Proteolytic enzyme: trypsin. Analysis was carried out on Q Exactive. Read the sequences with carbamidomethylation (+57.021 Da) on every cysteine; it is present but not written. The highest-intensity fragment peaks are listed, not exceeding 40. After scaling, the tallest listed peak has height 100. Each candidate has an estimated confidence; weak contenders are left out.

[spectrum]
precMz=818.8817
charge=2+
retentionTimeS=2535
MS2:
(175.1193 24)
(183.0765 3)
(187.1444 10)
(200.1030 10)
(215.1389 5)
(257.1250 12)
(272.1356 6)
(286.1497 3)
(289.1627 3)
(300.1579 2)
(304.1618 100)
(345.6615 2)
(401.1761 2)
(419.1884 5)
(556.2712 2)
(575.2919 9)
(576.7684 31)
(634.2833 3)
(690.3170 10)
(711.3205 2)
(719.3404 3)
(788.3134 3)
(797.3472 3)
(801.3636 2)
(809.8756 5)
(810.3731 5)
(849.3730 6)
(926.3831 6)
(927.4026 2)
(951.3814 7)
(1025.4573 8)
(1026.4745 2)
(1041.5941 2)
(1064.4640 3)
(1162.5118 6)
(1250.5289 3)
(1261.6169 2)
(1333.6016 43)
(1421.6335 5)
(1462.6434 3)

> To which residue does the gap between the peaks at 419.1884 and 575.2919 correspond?
A difference of 156.1035 is observed; it matches arginine (R), residue mass 156.1011.

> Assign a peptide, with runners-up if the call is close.
AQGLDALYDDRDER 0.99

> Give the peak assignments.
{"304.16": "y2", "1333.60": "b12", "576.77": "y9^2+", "175.12": "y1", "257.13": "b3", "690.32": "y5", "200.10": "b2", "575.29": "y4", "951.38": "y7-NH3", "272.14": "internal-DR", "419.19": "y3", "810.37": "prec-NH3^2+", "809.88": "prec-H2O^2+", "183.08": "b2-NH3", "1064.46": "y8-NH3", "286.15": "y2-H2O", "788.31": "y6-NH3", "1462.64": "b13", "1250.53": "y10-NH3", "719.34": "y12^2+", "634.28": "y10^2+", "401.18": "y3-H2O", "556.27": "b6", "300.16": "internal-LDA"}